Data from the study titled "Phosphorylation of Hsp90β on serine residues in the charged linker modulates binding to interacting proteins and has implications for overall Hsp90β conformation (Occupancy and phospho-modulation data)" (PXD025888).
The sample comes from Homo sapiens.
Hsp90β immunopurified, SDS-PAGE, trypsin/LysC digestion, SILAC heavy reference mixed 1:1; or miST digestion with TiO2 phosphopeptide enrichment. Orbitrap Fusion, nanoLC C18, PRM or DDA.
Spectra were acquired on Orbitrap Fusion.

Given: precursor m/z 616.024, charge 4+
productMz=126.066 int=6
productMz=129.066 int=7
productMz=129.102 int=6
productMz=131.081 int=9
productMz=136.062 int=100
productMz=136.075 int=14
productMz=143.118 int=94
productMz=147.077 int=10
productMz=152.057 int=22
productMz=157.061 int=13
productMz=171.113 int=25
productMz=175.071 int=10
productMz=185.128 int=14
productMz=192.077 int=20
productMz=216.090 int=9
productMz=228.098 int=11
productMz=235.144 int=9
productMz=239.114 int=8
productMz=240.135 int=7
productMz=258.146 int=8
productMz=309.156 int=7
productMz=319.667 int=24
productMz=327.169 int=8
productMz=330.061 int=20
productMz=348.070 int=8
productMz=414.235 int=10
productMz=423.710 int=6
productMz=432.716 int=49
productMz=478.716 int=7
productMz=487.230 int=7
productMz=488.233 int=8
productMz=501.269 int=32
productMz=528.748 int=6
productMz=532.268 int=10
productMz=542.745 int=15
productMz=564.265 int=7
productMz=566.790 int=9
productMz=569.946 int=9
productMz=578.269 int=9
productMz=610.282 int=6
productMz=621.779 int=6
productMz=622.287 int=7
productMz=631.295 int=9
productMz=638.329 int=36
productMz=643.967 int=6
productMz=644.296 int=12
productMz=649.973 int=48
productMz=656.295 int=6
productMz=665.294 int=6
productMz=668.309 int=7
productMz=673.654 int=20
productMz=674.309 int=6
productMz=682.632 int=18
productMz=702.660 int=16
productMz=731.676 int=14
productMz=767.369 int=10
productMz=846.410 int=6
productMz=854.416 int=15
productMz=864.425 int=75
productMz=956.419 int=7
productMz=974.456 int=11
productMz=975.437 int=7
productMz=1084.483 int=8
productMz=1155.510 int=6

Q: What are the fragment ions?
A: 185.128 y1 +R[Label:13C(6)15N(4)], 414.235 y4 +ASA, 501.269 y5 +S, 638.329 y6 +H, 319.667 y6^2, 767.369 y7 +E, 864.425 y8 +P, 432.716 y8^2, 532.268 y10^2 +AQ, 854.416 y15^2, 569.946 y15^3, 682.632 y19^3, 171.113 b2 +GL, 258.146 b3 +S, 846.410 y8-H2O, 423.710 y8-H2O^2, 488.233 y9-NH3^2, 240.135 b3-H2O, 327.169 b4-H2O, 656.295 b9-H3PO4, 143.118 a2, 129.066 internal-AG, 147.077 internal-SS-CO, 157.061 internal-SS-H2O, 175.071 internal-SS

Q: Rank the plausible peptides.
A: GLSSAGGGS[Phospho]PHR[Label:13C(6)15N(4)]EDAQPEHSASAR[Label:13C(6)15N(4)]
Match probability: 0.85
Close rivals: GLSS[Phospho]AGGGSPHR[Label:13C(6)15N(4)]EDAQPEHSASAR[Label:13C(6)15N(4)] 0.10
Positional isomers that this scan does not fully resolve.

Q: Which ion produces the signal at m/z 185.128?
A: m/z 185.128 is due to y1, that is, the last residue (R), charge 1+.

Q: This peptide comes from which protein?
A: Transcription factor IIIB 90 kDa subunit (BRF1, Q92994), residues 545 to 568.

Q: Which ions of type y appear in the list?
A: y1, y4, y5, y6, y7, y8, y10, y15 and y19.